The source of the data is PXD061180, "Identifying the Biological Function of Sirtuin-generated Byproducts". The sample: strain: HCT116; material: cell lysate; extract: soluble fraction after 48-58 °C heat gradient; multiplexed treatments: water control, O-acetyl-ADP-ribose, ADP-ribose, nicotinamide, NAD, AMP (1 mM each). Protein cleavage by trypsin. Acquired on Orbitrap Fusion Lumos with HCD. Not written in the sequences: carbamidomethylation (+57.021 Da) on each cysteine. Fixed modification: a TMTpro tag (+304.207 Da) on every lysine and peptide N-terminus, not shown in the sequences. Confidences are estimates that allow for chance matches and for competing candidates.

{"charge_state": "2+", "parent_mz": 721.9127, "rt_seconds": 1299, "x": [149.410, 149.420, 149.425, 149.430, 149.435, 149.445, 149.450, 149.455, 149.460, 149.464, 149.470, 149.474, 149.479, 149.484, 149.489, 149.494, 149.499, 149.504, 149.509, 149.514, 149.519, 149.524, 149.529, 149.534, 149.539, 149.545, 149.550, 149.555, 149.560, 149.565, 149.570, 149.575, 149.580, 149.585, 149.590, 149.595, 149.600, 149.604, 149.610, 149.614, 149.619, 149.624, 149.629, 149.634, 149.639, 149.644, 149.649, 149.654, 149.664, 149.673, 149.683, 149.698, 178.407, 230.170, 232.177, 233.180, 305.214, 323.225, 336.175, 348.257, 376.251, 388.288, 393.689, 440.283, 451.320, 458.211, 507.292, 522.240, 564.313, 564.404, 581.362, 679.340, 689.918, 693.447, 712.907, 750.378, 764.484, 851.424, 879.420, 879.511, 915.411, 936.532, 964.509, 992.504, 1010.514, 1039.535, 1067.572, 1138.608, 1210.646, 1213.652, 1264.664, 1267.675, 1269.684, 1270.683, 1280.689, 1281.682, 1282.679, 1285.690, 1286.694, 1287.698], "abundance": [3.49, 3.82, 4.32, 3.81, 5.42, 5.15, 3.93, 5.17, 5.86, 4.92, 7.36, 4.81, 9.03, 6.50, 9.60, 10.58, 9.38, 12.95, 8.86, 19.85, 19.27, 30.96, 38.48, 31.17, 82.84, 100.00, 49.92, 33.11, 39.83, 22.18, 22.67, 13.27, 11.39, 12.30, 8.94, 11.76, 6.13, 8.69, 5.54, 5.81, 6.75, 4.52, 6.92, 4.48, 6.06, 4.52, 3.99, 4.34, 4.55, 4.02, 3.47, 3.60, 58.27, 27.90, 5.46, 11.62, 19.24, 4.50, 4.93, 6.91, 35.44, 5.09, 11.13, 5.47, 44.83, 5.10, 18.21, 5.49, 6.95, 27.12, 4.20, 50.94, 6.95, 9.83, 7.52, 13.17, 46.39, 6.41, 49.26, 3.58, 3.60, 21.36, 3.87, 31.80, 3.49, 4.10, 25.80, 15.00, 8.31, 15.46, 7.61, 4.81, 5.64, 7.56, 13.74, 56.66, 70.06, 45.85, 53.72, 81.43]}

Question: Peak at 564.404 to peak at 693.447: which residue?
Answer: Difference 129.043, in line with glutamate (E) (residue mass 129.043).

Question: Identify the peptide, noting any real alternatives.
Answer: AMGDAEIK (prob. 0.99)

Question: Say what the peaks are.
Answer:
| m/z | ion |
|---|---|
| 451.320 | y1 |
| 564.404 | y2 |
| 693.447 | y3 |
| 764.484 | y4 |
| 879.511 | y5 |
| 936.532 | y6 |
| 1067.572 | y7 |
| 376.251 | b1 |
| 507.292 | b2 |
| 564.313 | b3 |
| 679.340 | b4 |
| 750.378 | b5 |
| 879.420 | b6 |
| 992.504 | b7 |
| 348.257 | a1 |
| 851.424 | a6 |
| 964.509 | a7 |
| 712.907 | parent-H2O++ |
| 305.214 | whole tag |